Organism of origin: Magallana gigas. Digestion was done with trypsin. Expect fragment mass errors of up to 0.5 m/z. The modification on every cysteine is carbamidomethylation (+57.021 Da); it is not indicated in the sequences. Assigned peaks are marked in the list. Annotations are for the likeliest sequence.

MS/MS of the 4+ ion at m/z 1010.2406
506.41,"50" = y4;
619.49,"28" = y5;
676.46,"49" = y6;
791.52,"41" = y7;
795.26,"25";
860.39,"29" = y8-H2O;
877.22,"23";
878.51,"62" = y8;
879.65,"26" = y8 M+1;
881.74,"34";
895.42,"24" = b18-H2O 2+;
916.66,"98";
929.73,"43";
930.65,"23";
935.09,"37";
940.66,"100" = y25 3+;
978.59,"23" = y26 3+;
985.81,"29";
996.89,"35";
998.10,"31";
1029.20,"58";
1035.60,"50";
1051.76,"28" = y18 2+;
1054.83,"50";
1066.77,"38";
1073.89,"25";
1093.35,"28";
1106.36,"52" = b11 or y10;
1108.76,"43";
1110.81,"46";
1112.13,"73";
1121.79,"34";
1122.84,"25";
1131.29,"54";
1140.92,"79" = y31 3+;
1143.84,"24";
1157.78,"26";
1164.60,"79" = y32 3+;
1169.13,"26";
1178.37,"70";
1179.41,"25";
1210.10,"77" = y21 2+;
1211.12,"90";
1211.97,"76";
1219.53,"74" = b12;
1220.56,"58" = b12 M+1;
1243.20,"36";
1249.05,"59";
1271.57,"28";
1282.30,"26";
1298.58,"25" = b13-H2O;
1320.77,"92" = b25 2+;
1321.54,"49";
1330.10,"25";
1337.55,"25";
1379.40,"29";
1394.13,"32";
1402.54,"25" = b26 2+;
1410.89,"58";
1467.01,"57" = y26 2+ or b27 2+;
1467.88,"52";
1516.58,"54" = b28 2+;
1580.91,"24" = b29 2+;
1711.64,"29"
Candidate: AFEEAASGIDDIPFGVTSEADLFKEYEVESDGIVLFK
Certainty: probable, 90%
Modifications: none | Elemental formula: C184H273N39O63 | Theoretical neutral mass: 4036.9357 Da | Explained intensity: 41% | Residues whose order the peaks leave open: A1-A5, S7-D11, P13-V16, T17-E19, A20-E25, E27-V28, V34-K37